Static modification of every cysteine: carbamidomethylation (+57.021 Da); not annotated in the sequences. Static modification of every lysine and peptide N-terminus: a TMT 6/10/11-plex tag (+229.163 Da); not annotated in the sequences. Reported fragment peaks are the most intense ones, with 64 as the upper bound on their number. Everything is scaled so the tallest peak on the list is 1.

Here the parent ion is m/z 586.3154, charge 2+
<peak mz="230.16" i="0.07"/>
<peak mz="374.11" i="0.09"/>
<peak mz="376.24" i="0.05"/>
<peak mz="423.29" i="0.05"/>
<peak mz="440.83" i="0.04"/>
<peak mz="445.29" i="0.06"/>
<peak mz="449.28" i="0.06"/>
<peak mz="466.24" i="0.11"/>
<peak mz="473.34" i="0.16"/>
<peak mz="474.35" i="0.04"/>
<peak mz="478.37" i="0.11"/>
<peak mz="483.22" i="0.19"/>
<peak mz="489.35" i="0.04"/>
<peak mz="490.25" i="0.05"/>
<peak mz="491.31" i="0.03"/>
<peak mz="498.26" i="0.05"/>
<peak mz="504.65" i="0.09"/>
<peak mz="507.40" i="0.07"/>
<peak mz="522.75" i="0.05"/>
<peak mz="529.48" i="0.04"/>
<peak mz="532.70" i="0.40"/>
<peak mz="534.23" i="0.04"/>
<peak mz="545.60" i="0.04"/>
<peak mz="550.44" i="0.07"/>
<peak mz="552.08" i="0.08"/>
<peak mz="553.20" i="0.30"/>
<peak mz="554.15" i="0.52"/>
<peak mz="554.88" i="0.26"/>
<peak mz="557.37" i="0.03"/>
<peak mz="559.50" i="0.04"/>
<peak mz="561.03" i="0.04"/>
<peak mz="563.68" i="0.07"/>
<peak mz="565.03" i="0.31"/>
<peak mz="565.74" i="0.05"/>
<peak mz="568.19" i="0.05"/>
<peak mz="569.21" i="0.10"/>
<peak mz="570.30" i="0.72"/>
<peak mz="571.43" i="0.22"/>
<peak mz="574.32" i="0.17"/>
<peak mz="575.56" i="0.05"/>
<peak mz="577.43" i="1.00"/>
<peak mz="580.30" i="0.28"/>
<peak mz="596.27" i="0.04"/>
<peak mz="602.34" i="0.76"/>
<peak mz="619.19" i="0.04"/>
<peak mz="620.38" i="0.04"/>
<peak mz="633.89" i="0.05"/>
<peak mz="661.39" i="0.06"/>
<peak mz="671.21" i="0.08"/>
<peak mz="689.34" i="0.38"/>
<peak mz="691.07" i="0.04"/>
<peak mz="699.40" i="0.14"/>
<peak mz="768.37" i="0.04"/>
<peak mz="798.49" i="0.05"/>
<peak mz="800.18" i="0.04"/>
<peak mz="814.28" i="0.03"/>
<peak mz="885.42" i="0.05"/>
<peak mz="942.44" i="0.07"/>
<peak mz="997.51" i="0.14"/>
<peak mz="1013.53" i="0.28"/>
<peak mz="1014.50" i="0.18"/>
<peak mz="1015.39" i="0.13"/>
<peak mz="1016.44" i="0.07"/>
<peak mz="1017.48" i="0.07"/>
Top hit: GSVESPPNR (confidence 99%)
Elemental formula: C46[13C]4H83N14[15N]O17 | Intensity explained: 48% | Bond coverage: 6 of 8 | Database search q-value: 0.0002 | Species: Rattus norvegicus | Residues the ladder does not order: P6-N8
Annotated peaks: 577.43: p-H2O²⁺, 602.34: b4, 570.30: y5, 689.34: b5, 571.43: y5 13C, 483.22: y4, 574.32: a4, 473.34: b3, 699.40: y6, 997.51: b8, 466.24: y4-NH3, 374.11: b2, 661.39: a5, 445.29: a3, 798.49: y7, 885.42: y8, 474.35: b3 13C, 768.37: b6-H2O

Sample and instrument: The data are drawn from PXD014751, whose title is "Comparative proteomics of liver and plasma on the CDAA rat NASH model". Source species: Rattus norvegicus. Conditions of this sample: strain: Han Wistar (RjHan:WI); time: 12 weeks on diet; diet: CDAA and CSAA animals mixed in one TMT plex. Proteins were subjected to digestion with trypsin. Precursors were fragmented using CID; instrument: Orbitrap Fusion Lumos. Fragment m/z values are accurate only to about 0.5.